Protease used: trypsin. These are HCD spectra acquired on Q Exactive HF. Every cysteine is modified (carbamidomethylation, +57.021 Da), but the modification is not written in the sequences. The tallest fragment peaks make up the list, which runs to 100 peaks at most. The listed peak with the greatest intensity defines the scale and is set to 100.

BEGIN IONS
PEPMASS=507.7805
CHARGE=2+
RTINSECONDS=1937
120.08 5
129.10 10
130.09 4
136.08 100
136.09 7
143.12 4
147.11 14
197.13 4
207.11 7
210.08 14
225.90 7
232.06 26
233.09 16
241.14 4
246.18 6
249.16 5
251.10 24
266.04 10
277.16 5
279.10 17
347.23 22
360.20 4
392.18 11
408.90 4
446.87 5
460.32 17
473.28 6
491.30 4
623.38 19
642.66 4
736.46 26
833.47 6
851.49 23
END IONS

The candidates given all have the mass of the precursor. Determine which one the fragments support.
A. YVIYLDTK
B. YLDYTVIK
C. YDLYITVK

Candidate C.

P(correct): 0.99
Fragment assignments:
| m/z | ion |
|---|---|
| 147.11 | y1 |
| 246.18 | y2 |
| 347.23 | y3 |
| 460.32 | y4 |
| 623.38 | y5 |
| 736.46 | y6 |
| 851.49 | y7 |
| 279.10 | b2 |
| 392.18 | b3 |
| 129.10 | y1-H2O |
| 130.09 | y1-NH3 |
| 833.47 | y7-H2O |
| 251.10 | a2 |
| 277.16 | int LY |
| 136.08 | Imm-Y |